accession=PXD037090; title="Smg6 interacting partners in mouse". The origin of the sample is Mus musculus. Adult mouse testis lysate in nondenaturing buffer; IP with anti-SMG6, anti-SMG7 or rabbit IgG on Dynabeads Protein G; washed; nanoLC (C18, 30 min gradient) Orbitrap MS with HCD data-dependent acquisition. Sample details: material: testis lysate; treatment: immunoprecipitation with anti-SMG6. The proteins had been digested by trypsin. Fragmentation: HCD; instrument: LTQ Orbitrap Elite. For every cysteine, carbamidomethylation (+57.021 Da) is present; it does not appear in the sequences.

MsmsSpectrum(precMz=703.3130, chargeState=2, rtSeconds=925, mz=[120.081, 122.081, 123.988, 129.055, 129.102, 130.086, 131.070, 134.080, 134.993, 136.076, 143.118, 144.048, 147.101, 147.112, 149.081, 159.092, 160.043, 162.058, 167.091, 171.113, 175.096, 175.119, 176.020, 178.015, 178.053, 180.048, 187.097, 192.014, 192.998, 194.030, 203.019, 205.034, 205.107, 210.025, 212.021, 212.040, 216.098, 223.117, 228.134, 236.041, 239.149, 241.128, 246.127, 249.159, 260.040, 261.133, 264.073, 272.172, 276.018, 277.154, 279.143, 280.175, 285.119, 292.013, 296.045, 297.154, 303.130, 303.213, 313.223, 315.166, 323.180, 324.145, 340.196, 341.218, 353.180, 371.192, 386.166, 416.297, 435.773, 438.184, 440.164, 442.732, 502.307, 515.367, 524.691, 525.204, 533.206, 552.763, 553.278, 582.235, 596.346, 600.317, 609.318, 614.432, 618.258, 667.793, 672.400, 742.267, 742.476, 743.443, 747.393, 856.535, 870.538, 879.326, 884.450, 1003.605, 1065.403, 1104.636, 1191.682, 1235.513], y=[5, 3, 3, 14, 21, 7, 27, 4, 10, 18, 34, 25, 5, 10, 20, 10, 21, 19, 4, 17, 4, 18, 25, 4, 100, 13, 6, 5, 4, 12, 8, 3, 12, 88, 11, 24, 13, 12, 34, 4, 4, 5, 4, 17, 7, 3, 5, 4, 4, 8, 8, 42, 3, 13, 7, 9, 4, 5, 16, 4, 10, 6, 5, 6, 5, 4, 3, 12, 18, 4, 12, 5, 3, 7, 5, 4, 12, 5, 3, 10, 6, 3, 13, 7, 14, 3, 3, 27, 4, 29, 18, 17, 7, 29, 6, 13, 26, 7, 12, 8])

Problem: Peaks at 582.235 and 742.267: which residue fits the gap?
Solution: Measured gap 160.032 versus residue mass 160.031: a match to cysteine (C) with carbamidomethylation.

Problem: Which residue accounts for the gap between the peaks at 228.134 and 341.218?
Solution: That is a gap of 113.084, so it matches leucine or isoleucine (L/I) (residue mass 113.084).

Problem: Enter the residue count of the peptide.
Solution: The peptide has 12 residues.

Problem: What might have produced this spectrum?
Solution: AVGIWHCGSCMK (confidence 99%)

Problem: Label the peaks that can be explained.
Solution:
129.102,y1-H2O
130.086,y1-NH3
143.118,a2
147.112,y1
159.092,W immonium
171.113,b2
228.134,b3
313.223,a4
341.218,b4
438.184,y3
440.164,y7++
524.691,y8-NH3++
533.206,y8++
582.235,y5
618.258,y10++
667.793,y11++
742.267,y6
879.326,y7
1065.403,y8
1235.513,y10
Probably co-isolated: TNSTFNQVVLKR [z=2] - y1 175.119, b2 216.098, b3 303.130, y2 303.213, y3 416.297, y4 515.367, y5 614.432, y7 856.535, y8 1003.605, y10 1191.682